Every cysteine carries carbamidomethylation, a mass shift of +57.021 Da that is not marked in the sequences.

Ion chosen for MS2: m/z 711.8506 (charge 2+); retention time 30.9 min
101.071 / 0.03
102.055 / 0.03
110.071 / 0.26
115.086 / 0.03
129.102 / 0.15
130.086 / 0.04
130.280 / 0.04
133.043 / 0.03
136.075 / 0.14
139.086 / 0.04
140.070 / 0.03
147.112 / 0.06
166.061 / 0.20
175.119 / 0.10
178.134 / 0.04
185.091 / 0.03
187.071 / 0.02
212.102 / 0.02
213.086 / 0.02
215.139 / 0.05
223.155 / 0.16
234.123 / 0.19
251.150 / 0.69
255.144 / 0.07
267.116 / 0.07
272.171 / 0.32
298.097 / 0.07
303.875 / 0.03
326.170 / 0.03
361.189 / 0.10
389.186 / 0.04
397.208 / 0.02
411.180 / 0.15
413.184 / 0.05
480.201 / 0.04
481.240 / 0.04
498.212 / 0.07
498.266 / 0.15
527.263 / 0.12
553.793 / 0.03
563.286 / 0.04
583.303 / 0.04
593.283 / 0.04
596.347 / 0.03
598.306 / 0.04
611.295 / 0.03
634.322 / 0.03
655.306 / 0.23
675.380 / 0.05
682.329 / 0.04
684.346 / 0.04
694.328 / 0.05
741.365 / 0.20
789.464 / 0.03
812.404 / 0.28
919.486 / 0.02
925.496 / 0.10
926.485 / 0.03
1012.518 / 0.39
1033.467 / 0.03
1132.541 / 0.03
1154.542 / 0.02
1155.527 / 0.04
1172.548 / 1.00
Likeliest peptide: LHCSIAGWPEPR (99%)
Molecular formula: C63H95N19O17S
Theoretical neutral mass: 1421.6874 Da
Intensity explained: 69%
Backbone bonds with an ion: 10 of 11
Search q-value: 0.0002
Fragment annotation:
101.071 / 0.03 ?
102.055 / 0.03 imm E
110.071 / 0.26 imm H
115.086 / 0.03 ?
129.102 / 0.15 ?
130.086 / 0.04 ?
130.280 / 0.04 ?
133.043 / 0.03 imm C(cam)
136.075 / 0.14 ?
139.086 / 0.04 ?
140.070 / 0.03 ?
147.112 / 0.06 ?
166.061 / 0.20 ?
175.119 / 0.10 y1
178.134 / 0.04 ?
185.091 / 0.03 ?
187.071 / 0.02 ?
212.102 / 0.02 ?
213.086 / 0.02 ?
215.139 / 0.05 ?
223.155 / 0.16 a2
234.123 / 0.19 ?
251.150 / 0.69 b2
255.144 / 0.07 y2-NH3
267.116 / 0.07 ?
272.171 / 0.32 y2
298.097 / 0.07 int. HC
303.875 / 0.03 ?
326.170 / 0.03 ?
361.189 / 0.10 ?
389.186 / 0.04 ?
397.208 / 0.02 ?
411.180 / 0.15 b3
413.184 / 0.05 int. WPE
480.201 / 0.04 b4-H2O
481.240 / 0.04 y4-NH3
498.212 / 0.07 b4
498.266 / 0.15 y4
527.263 / 0.12 ?
553.793 / 0.03 ?
563.286 / 0.04 ?
583.303 / 0.04 a5
593.283 / 0.04 b5-H2O
596.347 / 0.03 ?
598.306 / 0.04 ?
611.295 / 0.03 b5
634.322 / 0.03 ?
655.306 / 0.23 y11++
675.380 / 0.05 ?
682.329 / 0.04 b6
684.346 / 0.04 y5
694.328 / 0.05 ?
741.365 / 0.20 y6
789.464 / 0.03 ?
812.404 / 0.28 y7
919.486 / 0.02 ?
925.496 / 0.10 ?
926.485 / 0.03 ?
1012.518 / 0.39 y9
1033.467 / 0.03 ?
1132.541 / 0.03 ?
1154.542 / 0.02 y10-H2O
1155.527 / 0.04 y10-NH3
1172.548 / 1.00 y10

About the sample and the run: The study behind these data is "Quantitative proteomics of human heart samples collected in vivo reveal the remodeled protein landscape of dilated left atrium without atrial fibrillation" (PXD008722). Organism of origin: Homo sapiens. Sample details: material: right atrium biopsy; clinical group: mitral valve regurgitation; fraction: 11. Enzyme used for proteolysis: trypsin. Mass spectrometer Q Exactive, fragmentation HCD.